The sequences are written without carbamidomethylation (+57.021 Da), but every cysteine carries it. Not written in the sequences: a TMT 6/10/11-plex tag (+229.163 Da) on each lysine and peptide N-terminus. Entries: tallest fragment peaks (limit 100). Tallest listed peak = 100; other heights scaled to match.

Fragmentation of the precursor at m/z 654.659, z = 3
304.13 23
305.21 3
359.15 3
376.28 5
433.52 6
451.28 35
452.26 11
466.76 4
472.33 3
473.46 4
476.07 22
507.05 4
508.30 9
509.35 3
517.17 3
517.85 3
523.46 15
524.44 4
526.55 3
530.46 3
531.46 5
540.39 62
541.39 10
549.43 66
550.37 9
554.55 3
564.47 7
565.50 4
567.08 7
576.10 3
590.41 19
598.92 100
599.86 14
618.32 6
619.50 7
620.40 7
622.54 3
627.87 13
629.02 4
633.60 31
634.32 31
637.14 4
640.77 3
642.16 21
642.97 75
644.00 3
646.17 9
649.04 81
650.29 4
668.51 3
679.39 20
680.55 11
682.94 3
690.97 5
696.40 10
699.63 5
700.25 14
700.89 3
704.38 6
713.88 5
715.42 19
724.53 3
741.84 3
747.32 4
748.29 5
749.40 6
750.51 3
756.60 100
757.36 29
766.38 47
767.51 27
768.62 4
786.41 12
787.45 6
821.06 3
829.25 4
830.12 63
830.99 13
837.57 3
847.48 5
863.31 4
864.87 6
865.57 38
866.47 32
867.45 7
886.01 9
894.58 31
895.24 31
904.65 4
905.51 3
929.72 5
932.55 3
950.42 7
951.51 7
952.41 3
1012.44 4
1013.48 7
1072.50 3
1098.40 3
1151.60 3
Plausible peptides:
* AM[Oxidation]GIMNSFVSDIFER, probability 75%
* AMGIM[Oxidation]NSFVSDIFER, probability 20%
The fragments leave the site open.
Observed mass: 1960.955 Da
Peaks accounted for (first sequence):
* 304.13 = y2+
* 451.28 = y3+
* 679.39 = y5+
* 766.38 = y6+
* 865.57 = y7+
* 618.32 = b4+
* 950.42 = b7+
* 476.07 = b7++
* 549.43 = b8++
* 598.92 = b9++
* 700.25 = b11++
* 756.60 = b12++
* 830.12 = b13++
* 894.58 = b14++
* 540.39 = b8-H2O++
* 633.60 = b10-H2O++
* 649.04 = precursor-H2O+++
* 452.26 = y3+ 13C
* 680.55 = y5+ 13C
* 767.51 = y6+ 13C

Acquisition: The origin of the sample is Sparus aurata. The enzyme used for digestion was trypsin. The data were collected using CID fragmentation. Fragment tolerance: 0.5 m/z.